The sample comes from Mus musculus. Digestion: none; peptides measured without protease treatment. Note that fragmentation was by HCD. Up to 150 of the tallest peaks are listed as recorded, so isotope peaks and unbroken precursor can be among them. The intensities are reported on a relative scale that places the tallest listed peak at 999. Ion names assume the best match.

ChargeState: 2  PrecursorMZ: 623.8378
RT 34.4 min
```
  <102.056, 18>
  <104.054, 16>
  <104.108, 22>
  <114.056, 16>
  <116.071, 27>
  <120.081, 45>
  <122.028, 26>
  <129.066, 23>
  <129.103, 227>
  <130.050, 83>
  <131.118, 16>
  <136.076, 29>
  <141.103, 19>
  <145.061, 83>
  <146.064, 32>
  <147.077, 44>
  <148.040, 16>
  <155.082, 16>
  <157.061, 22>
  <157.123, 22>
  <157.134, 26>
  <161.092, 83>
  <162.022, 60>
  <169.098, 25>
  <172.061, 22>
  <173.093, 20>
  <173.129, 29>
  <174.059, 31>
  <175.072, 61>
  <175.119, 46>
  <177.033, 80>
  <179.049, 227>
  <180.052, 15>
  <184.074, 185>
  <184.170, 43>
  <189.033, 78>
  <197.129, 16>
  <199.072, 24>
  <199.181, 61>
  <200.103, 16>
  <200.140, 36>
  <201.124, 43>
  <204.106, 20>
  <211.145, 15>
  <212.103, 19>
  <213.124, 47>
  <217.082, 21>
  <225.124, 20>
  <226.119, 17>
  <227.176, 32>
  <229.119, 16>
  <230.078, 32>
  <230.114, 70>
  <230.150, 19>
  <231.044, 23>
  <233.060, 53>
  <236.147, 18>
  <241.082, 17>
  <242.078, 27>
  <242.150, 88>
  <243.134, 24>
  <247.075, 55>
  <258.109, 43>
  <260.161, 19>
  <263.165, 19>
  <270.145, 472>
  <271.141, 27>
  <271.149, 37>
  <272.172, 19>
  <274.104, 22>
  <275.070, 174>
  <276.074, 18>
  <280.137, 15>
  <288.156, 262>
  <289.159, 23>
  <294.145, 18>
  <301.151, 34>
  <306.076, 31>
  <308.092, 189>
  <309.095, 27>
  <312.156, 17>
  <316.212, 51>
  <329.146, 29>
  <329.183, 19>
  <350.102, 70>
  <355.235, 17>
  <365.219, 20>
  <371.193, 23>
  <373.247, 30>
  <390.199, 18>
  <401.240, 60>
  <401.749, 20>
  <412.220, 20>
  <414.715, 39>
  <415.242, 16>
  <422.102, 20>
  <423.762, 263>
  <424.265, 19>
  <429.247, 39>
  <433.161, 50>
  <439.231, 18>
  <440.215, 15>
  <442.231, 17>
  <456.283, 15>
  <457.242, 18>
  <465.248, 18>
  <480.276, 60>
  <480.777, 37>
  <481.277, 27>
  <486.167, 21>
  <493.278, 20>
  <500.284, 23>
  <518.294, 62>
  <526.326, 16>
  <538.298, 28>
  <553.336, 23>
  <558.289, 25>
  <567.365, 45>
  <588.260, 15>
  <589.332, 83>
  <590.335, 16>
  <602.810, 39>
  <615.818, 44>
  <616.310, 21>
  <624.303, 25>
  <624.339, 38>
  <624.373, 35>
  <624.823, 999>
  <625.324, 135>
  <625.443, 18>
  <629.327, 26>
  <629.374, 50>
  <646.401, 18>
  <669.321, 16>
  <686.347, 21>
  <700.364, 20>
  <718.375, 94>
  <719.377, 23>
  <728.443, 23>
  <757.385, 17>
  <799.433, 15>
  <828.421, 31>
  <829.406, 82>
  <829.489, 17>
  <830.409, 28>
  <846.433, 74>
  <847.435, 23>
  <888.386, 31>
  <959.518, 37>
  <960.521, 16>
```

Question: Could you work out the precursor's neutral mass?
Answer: The neutral mass is 1245.661 Da, from (m/z − 1.00728) × 2.

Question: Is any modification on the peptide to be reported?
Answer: No modifications to list.

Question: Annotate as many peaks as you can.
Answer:
ion	m/z
y2 +AA	161.092
y4 +TQ	390.199
y5 +K	518.294
y6 +A	589.332
y7 +E	718.375
y8 +Q	846.433
y9 +L	959.518
b2 +SS	175.072
b3 +L	288.156
b4 +L	401.240
y3-H2O	271.141
y5-H2O	500.284
y7-H2O	700.364
y8-H2O	828.421
y8-NH3	829.406
y8-H2O 2+	414.715
b2-H2O	157.061
b3-H2O	270.145
a2	147.077
a3	260.161
a4	373.247
internal TQA	301.151
internal QEA	329.146
internal EAK	329.183
internal LLQ	355.235
internal LQE	371.193
internal AKTQ	429.247
internal LQEA	442.231
internal QEAK	457.242
E immonium	102.056
b3-H2O isotope	271.149
b3 isotope	289.159
y6 isotope	590.335
y7 isotope	719.377
y8-NH3 isotope	830.409
y8 isotope	847.435
y9 isotope	960.521

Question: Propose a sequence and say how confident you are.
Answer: {"SSLLQEAKTQAA": "very strong, 99%"}